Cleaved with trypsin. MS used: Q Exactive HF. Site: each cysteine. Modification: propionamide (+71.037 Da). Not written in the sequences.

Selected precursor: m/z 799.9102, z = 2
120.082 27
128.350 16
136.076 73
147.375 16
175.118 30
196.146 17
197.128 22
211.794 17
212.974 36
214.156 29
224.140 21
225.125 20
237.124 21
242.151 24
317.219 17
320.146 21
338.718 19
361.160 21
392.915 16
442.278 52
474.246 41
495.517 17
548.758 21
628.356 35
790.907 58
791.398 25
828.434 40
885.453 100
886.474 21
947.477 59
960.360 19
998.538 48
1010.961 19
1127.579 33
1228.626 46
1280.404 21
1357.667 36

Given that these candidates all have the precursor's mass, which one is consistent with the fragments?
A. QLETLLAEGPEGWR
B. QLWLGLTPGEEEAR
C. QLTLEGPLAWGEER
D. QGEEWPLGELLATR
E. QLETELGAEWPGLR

Which one? E, QLETELGAEWPGLR. The matched b and y ions number 5 for A, 3 for B, 3 for C, 1 for D and 10 for E.

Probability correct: 99%
Assignments: 175.118 y1, 442.278 y4, 628.356 y5, 828.434 y7, 885.453 y8, 998.538 y9, 1127.579 y10, 1228.626 y11, 1357.667 y12, 242.151 b2, 224.140 b2-H2O, 225.125 b2-NH3, 214.156 a2, 790.907 parent-H2O 2+, 791.398 parent-NH3 2+